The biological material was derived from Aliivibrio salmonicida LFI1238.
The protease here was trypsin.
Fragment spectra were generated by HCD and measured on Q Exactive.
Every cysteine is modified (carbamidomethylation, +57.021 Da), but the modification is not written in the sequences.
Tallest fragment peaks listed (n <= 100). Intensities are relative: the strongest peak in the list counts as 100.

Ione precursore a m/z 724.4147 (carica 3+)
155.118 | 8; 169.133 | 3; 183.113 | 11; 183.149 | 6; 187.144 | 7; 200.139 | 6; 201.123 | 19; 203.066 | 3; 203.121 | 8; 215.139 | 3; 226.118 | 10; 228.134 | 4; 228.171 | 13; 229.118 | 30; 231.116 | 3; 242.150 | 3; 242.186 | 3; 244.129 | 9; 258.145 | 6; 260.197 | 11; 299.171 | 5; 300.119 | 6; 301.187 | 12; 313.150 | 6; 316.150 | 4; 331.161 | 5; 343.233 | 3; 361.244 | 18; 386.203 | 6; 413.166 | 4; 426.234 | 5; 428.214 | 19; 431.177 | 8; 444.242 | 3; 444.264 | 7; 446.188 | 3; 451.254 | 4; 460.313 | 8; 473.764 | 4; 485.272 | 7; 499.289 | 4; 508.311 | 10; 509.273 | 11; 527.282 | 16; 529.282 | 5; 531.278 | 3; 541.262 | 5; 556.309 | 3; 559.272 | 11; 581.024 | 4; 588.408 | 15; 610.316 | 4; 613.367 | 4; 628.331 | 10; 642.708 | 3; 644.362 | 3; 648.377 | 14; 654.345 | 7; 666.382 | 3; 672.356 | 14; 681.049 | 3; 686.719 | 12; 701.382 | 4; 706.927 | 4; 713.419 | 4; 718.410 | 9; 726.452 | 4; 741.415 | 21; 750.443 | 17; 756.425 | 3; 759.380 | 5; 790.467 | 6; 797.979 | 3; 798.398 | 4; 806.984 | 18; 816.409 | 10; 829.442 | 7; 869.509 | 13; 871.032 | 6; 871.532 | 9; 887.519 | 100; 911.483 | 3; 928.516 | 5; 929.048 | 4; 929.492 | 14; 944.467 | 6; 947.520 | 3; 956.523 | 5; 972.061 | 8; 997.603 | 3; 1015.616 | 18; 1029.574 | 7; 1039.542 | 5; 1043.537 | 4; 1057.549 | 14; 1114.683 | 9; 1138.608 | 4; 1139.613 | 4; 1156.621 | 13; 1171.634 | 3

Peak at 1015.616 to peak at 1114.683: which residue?
Peak-to-peak difference 99.067; matches valine (V), residue mass 99.068.

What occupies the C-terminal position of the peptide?
Residue: lysine (K).

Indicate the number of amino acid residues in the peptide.
20 residues.

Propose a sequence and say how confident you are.
IDSDKLSGLQVKPSDKVTIK
ID confidence: 99%

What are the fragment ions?
y8 887.519, b2 229.118, int(KPSD) 428.214, a2 201.123, y15++ 806.984, y9 1015.616, y3 361.244, y14++ 750.443, int(PSDKV) 527.282, y5 588.408, b6 672.356, b9 929.492, b10 1057.549, y18+++ 648.377, int(VK) 228.171, b11 1156.621, y8-H2O 869.509, y19+++ 686.719, y2 260.197, b5 559.272, int(PSDKVT) 628.331, b8 816.409, y9++ 508.311, y16++ iso1 871.532, int(DK) 244.129, precursor-H2O+++ 718.410, y10 1114.683, b4 431.177, y18++ 972.061, y4 460.313, y19++ 1029.574, y8++ 444.264, int(TI-CO) 187.144, b6-H2O 654.345, y16++ 871.032, y7 790.467, int(SGLQ) 386.203, int(PSD) 300.119, int(SDK-H2O) 313.150, int(LSG) 258.145, int(QV-CO) 200.139, b5-H2O 541.262, b18++ 956.523, int(SDK) 331.161, int(GLQ) 299.171, b10-H2O 1039.542, b10++ 529.282, b11-H2O iso1 1139.613, b3 316.150, b4-H2O 413.166, y13++ 706.927, b11-H2O 1138.608, int(QV) 228.134, b8-H2O 798.398, b9-H2O 911.483, a5 531.278, y3-H2O 343.233, int(DS) 203.066, y15-H2O++ 797.979, int(SDKL) 444.242, y2-H2O 242.186, int(DSDK) 446.188, a6 644.362, y9-H2O 997.603, int(TI) 215.139, b18-H2O++ 947.520, int(LQ) 242.150